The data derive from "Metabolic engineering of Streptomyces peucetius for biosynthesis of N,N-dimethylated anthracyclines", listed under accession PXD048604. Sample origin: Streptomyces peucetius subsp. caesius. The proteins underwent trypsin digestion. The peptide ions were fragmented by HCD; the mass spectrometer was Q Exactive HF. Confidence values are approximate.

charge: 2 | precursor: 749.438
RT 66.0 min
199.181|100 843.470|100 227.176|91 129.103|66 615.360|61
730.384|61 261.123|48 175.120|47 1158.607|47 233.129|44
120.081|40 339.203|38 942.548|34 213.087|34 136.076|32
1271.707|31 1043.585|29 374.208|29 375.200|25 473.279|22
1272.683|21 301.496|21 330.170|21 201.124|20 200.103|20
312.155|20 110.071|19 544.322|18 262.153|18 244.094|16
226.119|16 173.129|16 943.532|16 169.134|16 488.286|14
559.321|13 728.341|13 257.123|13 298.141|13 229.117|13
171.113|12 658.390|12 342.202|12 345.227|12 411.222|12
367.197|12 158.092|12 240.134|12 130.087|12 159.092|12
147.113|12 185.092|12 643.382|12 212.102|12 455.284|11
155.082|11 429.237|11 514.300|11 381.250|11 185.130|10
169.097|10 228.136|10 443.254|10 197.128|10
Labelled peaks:
a2+: 199.181
y8+: 843.470
b2+: 227.176
y6+: 615.360
y7+: 730.384
y1+: 175.120
y11+: 1158.607
y9+: 942.548
y12+: 1271.707
y10+: 1043.585
y4+: 473.279
TV internal: 201.124
AQ internal: 200.103
y5+: 544.322
TV-CO internal: 173.129
AQG internal: 257.123
LD internal: 229.117
GL internal: 171.113
LLD internal: 342.202
y3+: 345.227
y1-NH3+: 158.092
b4+: 455.284
LDTV internal: 429.237
LLDT internal: 443.254
Match: LLLDTVLDAAQGLR [0.99]
Mods: none | Calculated mass: 1496.8562 Da | Intensity explained: 51% | Cleavages seen: 11 of 13 | Protein: NYN domain-containing protein (OGH68_09375, A0ABY6I452) | Protein positions: 266-279 | Species: Streptomyces peucetius | Measured neutral mass: 1496.861 Da | Order not fixed by the main ion series: G12-L13